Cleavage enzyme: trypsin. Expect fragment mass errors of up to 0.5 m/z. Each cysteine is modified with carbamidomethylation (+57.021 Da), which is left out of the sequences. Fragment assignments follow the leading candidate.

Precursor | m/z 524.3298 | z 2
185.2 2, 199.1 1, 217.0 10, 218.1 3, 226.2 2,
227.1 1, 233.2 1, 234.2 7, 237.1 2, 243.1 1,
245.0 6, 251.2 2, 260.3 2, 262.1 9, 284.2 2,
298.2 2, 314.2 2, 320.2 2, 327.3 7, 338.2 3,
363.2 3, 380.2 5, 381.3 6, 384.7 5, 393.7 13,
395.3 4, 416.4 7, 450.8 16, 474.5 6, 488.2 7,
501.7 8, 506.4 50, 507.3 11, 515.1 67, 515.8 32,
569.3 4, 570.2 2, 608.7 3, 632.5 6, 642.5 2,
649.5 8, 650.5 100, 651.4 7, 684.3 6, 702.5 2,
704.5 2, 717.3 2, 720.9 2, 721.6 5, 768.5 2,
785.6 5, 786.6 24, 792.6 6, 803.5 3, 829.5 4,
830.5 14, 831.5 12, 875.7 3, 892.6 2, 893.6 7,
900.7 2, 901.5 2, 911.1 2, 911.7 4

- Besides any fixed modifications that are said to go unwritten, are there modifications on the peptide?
  Yes, report a heavy SILAC label on K3 and a heavy SILAC label on K9.

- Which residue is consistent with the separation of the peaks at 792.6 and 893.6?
  The peaks are 101.0 apart, matching threonine (T) with residue mass 101.0.

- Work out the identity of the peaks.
  y3 327.3; y6 650.5; y7 786.6; y7++ 393.7; y8++ 450.8; b2 262.1; b6 721.6; b7 792.6; b8 893.6; y6-H2O 632.5; y7-H2O 768.5; b2-NH3 245.0; b3-H2O 380.2; b3-NH3 381.3; b6-NH3 704.5; a2 234.2; precursor-H2O++ 515.1; y6 13C 651.4

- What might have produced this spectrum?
  FNK[Label:13C(6)15N(2)]PLIATK[Label:13C(6)15N(2)]
Reliability: 99%

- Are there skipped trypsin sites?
  None.

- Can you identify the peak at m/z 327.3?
  That peak, m/z 327.3, is y3: the last 3 residues (ATK), charge 1+.

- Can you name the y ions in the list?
  y3, y6, y7 and y8.

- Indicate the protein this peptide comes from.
  DNA topoisomerase 4 subunit A (parC, P0C1U9), residues 627 to 635 (shared; other genes: 2).